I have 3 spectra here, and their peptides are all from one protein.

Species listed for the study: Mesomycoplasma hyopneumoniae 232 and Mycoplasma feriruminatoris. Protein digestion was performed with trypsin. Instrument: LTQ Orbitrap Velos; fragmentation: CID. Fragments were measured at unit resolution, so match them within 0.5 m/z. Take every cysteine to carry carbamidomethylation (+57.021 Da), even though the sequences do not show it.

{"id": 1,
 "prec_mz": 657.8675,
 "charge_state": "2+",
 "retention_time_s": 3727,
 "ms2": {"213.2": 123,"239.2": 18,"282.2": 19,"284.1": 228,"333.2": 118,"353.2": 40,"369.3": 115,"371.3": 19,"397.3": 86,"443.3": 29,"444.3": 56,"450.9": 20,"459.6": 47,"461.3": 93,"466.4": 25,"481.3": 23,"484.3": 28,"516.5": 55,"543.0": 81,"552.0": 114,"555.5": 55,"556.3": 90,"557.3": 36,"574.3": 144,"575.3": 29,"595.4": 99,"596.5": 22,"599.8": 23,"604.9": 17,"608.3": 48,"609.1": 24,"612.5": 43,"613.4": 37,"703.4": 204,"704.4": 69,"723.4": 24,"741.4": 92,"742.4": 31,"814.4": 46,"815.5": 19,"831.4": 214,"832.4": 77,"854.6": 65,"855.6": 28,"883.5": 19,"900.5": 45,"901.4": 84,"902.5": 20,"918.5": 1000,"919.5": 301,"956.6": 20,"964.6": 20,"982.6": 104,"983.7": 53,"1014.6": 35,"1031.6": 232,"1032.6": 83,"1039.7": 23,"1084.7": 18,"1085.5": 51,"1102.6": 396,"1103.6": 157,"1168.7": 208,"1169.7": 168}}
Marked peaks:
213.2	b2
284.1	b3
333.2	y3
369.3	a4
397.3	b4
443.3	y4-H2O
444.3	y4-NH3
461.3	y4
466.4	b5-H2O
484.3	b5
516.5	y9++
543.0	y10-H2O++
552.0	y10++
556.3	y5-H2O
574.3	y5
575.3	y5 iso1
595.4	b6-NH3
596.5	b6-NH3 iso1
608.3	y11++
612.5	b6
703.4	y6
704.4	y6 iso1
723.4	b7-H2O
741.4	b7
742.4	b7 iso1
814.4	y7-NH3
815.5	y7-NH3 iso1
831.4	y7
832.4	y7 iso1
854.6	b8
855.6	b8 iso1
900.5	y8-H2O
901.4	y8-NH3
902.5	y8-NH3 iso1
918.5	y8
919.5	y8 iso1
964.6	b9-H2O
982.6	b9
983.7	b9 iso1
1014.6	y9-NH3
1031.6	y9
1032.6	y9 iso1
1039.7	b10
1084.7	y10-H2O
1085.5	y10-NH3
1102.6	y10
1103.6	y10 iso1
1168.7	b11
1169.7	b11 iso1
Suggested sequence: VLAISQELQGEK
Estimated probability: 99%
Next best: none

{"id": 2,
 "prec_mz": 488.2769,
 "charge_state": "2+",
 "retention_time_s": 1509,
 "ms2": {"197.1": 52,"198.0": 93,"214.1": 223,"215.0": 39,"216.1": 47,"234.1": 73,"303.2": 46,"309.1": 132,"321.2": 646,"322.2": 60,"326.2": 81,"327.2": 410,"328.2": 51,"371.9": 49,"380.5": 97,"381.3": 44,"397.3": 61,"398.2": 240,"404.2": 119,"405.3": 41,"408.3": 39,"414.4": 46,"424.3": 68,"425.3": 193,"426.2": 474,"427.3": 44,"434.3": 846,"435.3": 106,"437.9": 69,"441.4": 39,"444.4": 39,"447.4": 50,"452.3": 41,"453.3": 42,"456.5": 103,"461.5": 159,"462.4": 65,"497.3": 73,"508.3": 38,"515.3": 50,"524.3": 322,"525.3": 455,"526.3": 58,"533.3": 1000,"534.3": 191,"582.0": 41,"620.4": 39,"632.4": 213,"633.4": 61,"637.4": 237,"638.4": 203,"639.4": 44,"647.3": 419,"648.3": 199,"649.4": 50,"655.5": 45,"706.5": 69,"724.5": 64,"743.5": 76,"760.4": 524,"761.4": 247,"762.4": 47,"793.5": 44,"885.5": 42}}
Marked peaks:
198.0	b2-H2O
234.1	y2
303.2	y3-H2O
321.2	y3
326.2	b3-H2O
327.2	b3-NH3
424.3	y8++
425.3	b4-H2O
426.2	b4-NH3
427.3	b4-NH3 iso1
434.3	y4
435.3	y4 iso1
515.3	y5-H2O
524.3	b5-H2O
525.3	b5-NH3
526.3	b5-NH3 iso1
533.3	y5
534.3	y5 iso1
632.4	y6
633.4	y6 iso1
637.4	b6-H2O
724.5	b7-H2O
743.5	y7-NH3
760.4	y7
761.4	y7 iso1
Suggested sequence: QSQVVISSK
Estimated probability: 99%
Next best: none

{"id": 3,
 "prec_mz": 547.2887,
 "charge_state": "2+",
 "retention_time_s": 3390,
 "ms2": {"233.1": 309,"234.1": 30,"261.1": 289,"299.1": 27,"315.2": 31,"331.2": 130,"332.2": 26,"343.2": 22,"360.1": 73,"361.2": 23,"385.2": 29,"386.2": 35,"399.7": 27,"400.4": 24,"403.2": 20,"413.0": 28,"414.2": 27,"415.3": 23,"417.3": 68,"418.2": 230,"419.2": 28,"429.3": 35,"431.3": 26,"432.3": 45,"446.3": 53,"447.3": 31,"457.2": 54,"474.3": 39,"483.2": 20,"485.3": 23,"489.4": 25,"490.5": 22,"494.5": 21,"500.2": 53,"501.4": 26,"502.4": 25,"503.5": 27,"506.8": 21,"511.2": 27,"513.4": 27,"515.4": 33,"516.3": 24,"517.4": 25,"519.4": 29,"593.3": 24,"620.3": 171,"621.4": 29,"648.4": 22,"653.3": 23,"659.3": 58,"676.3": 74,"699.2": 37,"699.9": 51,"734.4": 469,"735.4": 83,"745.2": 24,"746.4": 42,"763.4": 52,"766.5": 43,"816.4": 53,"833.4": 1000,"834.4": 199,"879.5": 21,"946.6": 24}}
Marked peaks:
233.1	a2
234.1	y2
261.1	b2
331.2	y3
418.2	y4
419.2	y4 iso1
446.3	a4
457.2	b4-NH3
474.3	b4
620.3	y6
621.4	y6 iso1
659.3	b6-NH3
676.3	b6
734.4	y7
735.4	y7 iso1
746.4	b7-NH3
763.4	b7
833.4	y8
834.4	y8 iso1
946.6	y9
Suggested sequence: FIVNAMSPSK
Estimated probability: 99%
Next best: none

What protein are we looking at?
Transcription termination/antitermination protein NusA (nusA, Q5ZZV4, Mesomycoplasma hyopneumoniae).

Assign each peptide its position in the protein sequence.
QSQVVISSK (219-227), VLAISQELQGEK (290-301), FIVNAMSPSK (314-323).

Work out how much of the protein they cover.
Coverage = 31/614 residues = 5%.